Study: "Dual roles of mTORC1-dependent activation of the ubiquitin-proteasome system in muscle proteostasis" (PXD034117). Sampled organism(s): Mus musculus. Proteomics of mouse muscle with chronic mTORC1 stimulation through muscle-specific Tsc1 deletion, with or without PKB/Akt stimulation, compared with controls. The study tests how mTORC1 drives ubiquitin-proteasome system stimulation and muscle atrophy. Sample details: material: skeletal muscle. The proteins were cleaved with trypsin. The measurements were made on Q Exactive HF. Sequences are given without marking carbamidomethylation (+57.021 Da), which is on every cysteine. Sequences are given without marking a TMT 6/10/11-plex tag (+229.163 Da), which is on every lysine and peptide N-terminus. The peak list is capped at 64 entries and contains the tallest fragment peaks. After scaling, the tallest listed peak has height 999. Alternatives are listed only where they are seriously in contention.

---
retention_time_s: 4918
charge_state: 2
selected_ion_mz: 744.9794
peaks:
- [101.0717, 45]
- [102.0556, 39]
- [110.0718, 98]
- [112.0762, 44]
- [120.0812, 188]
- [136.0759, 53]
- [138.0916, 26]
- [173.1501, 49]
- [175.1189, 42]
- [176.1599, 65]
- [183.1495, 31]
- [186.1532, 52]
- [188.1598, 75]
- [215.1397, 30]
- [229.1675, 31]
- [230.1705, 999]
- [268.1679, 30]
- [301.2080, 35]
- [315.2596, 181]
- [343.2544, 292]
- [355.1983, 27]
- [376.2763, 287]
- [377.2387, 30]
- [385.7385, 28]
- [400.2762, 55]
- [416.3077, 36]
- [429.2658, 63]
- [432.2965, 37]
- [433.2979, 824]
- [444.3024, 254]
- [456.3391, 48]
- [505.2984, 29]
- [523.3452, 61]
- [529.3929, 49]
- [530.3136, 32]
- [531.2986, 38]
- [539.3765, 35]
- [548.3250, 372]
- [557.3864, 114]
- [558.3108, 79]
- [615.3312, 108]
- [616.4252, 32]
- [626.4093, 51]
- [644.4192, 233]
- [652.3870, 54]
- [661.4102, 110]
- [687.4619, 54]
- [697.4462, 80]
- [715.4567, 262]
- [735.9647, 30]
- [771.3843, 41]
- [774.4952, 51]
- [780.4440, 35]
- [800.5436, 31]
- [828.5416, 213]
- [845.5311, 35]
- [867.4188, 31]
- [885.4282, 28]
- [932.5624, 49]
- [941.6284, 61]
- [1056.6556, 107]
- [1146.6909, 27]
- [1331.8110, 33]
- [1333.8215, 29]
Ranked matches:
1. LTLSALLDGK (50%)
2. LTLSALIDGK (50%)
Leucine and isoleucine cannot be told apart here.
Neutral mass: 1487.944 Da
Labelled peaks (first sequence): {"TL internal": 215.14, "cleaved tag": 230.17, "a1": 315.26, "b1": 343.25, "y1": 376.28, "a2": 416.31, "y2": 433.30, "b2": 444.30, "a3": 529.39, "y3-H2O": 530.31, "y3-NH3": 531.30, "b3-H2O": 539.38, "y3": 548.33, "b3": 557.39, "a4": 616.43, "b4-H2O": 626.41, "b4": 644.42, "y4": 661.41, "a5": 687.46, "b5-H2O": 697.45, "b5": 715.46, "p-H2O++": 735.96, "y5": 774.50, "a6": 800.54, "b6": 828.54, "y6": 845.53, "y7": 932.56, "b7": 941.63, "b8": 1056.66, "y9": 1146.69}